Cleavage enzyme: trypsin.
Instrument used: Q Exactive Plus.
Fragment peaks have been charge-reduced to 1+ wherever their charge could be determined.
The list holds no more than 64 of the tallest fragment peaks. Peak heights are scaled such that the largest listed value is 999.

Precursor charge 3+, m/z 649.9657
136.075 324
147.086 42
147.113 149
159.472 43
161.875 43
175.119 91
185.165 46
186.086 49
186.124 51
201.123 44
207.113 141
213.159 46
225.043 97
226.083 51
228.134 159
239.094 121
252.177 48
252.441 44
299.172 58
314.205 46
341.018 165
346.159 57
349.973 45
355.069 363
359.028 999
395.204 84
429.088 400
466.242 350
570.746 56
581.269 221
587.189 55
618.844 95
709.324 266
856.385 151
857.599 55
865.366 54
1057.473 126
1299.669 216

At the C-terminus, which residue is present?
R, that is, arginine.

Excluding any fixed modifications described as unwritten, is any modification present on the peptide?
No.

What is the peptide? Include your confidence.
INAAYQTENSFQDAGYR
How sure: secure, 99%

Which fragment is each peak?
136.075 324 imm(Y)
147.086 42 none
147.113 149 none
159.472 43 none
161.875 43 none
175.119 91 y1
185.165 46 none
186.086 49 none
186.124 51 none
201.123 44 none
207.113 141 none
213.159 46 none
225.043 97 none
226.083 51 none
228.134 159 b2
239.094 121 none
252.177 48 none
252.441 44 none
299.172 58 b3
314.205 46 none
341.018 165 none
346.159 57 y6-H2O(2+)
349.973 45 none
355.069 363 none
359.028 999 none
395.204 84 y3
429.088 400 none
466.242 350 y4
570.746 56 none
581.269 221 y5
587.189 55 none
618.844 95 none
709.324 266 y6
856.385 151 y7
857.599 55 none
865.366 54 none
1057.473 126 y9
1299.669 216 none

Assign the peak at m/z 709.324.
The signal at m/z 709.324 is annotated y6: the last 6 residues (QDAGYR), charge 1+.

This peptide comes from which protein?
Iron complex outermembrane recepter protein (SAMN05444388_10522, A0A1M5NIL7), residues 290 to 306.

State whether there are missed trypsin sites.
None were missed.